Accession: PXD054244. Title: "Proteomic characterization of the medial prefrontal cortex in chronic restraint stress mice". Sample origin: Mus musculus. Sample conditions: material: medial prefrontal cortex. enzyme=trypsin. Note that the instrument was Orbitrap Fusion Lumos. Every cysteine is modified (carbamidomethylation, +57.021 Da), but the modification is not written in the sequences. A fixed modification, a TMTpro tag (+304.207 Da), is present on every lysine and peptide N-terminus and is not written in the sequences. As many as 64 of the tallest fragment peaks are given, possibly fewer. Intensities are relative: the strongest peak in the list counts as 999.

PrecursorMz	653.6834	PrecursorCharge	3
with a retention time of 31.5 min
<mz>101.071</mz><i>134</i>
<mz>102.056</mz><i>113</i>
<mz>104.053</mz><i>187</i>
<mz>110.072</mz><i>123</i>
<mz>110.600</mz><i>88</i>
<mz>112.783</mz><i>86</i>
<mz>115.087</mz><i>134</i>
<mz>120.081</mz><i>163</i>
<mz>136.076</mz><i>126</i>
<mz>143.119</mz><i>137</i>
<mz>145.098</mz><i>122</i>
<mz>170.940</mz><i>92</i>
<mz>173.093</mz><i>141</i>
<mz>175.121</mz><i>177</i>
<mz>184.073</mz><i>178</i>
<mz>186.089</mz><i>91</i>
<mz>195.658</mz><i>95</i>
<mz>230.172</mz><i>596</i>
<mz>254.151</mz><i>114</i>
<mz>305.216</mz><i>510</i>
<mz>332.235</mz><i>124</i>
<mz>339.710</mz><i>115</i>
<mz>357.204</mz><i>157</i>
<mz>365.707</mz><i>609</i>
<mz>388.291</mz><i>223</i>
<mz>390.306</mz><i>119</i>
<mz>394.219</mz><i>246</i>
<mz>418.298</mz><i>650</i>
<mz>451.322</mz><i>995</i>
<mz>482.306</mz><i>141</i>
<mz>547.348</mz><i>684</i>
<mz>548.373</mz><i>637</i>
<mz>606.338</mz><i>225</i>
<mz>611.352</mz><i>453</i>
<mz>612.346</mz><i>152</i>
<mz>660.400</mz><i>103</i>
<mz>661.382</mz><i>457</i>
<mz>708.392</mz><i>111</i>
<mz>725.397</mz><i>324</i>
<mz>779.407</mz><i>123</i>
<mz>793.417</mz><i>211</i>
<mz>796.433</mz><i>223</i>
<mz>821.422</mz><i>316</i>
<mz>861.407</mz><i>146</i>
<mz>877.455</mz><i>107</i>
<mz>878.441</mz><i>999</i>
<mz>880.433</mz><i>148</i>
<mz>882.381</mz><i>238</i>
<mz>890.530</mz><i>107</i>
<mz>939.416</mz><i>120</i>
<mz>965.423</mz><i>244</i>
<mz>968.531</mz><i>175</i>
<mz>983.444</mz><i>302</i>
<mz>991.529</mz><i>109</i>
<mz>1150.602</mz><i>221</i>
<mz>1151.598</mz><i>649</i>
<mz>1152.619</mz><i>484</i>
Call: LENCGITAANCK, 99%
Mods: only the fixed ones
Monoisotopic mass: 1958.0211 Da
Mass error: +3.7 ppm
Intensity explained: 43%
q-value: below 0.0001
Species: Mus musculus
Precursor neutral mass: 1958.028 Da
Peaks accounted for: 451.322 = y1 | 611.352 = y2 | 725.397 = y3 | 796.433 = y4 | 968.531 = y6 | 418.298 = b1 | 547.348 = b2 | 661.382 = b3 | 821.422 = b4 | 878.441 = b5 | 991.529 = b6 | 779.407 = y4-NH3 | 861.407 = b5-NH3 | 390.306 = a1 | 102.056 = E immonium | 305.216 = cleaved tag